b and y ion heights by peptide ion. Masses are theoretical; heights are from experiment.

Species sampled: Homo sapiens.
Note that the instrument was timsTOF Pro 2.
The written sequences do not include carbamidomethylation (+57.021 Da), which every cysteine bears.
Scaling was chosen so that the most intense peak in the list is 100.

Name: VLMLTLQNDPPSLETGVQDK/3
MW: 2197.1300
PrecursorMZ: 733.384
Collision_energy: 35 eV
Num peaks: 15
213.160 29 b2
445.235 77 y8^2+
457.284 16 b4
537.277 33 y10^2+
546.288 40 y5
558.332 56 b5
585.804 97 y11^2+
647.336 45 y6
776.378 81 y7
799.475 59 b7
889.463 53 y8
927.976 30 y17^2+
976.495 100 y9
1028.544 67 b9
1073.547 51 y10

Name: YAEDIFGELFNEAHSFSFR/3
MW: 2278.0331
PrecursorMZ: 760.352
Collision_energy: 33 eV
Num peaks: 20
235.108 77 b2
364.150 67 b3
409.219 43 y3
479.177 71 b4
592.261 57 b5
643.320 100 y5
677.831 82 y11^2+
739.330 46 b6
742.352 80 y12^2+
770.863 84 y13^2+
780.379 18 y6
796.351 41 b7
844.397 82 y14^2+
851.416 69 y7
900.939 80 y15^2+
958.452 77 y16^2+
980.458 72 y8
1022.974 90 y17^2+
1058.492 21 y18^2+
1354.654 18 y11

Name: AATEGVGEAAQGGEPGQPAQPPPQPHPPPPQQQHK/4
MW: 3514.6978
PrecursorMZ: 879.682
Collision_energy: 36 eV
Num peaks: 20
244.129 50 b3
284.172 11 y2
373.172 29 b4
528.783 74 y9^2+
529.262 38 b6
540.289 16 y4
715.326 39 b8
758.394 11 y13^2+
786.363 54 b9
806.921 100 y14^2+
855.447 68 y15^2+
857.400 47 b10
919.476 11 y16^2+
954.995 11 y17^2+
985.458 46 b11
1003.521 65 y18^2+
1067.551 53 y19^2+
1096.061 10 y20^2+
1144.588 25 y21^2+
1228.544 35 b14

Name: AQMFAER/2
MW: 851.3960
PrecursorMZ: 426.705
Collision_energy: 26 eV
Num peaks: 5
304.162 48 y2
375.199 86 y3
522.267 54 y4
653.308 100 y5
781.366 54 y6

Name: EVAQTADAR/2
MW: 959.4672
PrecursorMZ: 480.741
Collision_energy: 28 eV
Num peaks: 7
246.156 54 y2
361.183 17 y3
432.220 100 y4
529.262 31 b5
533.268 97 y5
661.326 80 y6
732.363 99 y7

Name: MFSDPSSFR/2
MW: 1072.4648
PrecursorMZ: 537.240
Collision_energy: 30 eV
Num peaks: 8
279.116 15 b2
409.219 12 y3
481.175 12 b4
496.251 6 y4
593.304 100 y5
708.331 6 y6
795.363 46 y7
942.432 15 y8

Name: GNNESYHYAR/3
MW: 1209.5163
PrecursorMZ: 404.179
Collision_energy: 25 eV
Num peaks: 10
246.156 64 y2
273.643 40 y4^2+
355.174 39 y5^2+
398.690 95 y6^2+
409.219 100 y3
463.212 17 y7^2+
520.233 30 y8^2+
546.278 69 y4
709.342 30 y5
796.374 32 y6

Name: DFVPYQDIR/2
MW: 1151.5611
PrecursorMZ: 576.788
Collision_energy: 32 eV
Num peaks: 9
263.103 24 b2
288.203 35 y2
362.171 12 b3
403.230 13 y3
531.289 16 y4
694.352 20 y5
750.346 4 b6
791.405 100 y6
890.473 14 y7

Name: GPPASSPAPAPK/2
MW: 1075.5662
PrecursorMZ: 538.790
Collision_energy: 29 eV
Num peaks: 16
244.166 21 y2
252.134 30 b3
315.203 5 y3
323.171 17 b4
410.203 29 b5
412.255 42 y4
483.293 17 y5
497.235 48 b6
580.345 53 y6
594.288 25 b7
665.325 31 b8
667.377 34 y7
754.409 37 y8
825.446 28 y9
833.415 10 b10
922.499 100 y10

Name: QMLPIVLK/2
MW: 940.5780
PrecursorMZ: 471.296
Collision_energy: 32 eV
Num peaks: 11
260.106 13 b2
260.197 20 y2
359.265 19 y3
373.190 9 b3
470.243 8 b4
472.349 21 y4
569.402 100 y5
583.327 16 b5
682.396 10 b6
682.486 61 y6
813.527 13 y7

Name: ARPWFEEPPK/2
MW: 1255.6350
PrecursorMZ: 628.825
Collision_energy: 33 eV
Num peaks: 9
244.166 100 y2
325.198 40 b3
341.218 75 y3
511.278 60 b4
658.346 37 b5
787.389 45 b6
916.431 87 b7
1013.484 37 b8
1029.504 17 y8

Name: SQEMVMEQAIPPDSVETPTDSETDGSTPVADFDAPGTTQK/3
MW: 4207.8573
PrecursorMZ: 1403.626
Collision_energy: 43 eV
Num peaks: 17
376.219 11 y3
534.288 45 y5
575.249 39 b5
631.341 47 y6
673.833 37 y13^2+
702.378 45 y7
706.290 39 b6
724.357 35 y14^2+
817.405 20 y8
835.332 11 b7
904.421 10 y18^2+
1034.428 33 b9
1147.512 100 b10
1150.537 9 y11
1169.022 50 y23^2+
1333.601 36 y26^2+
1531.683 31 y30^2+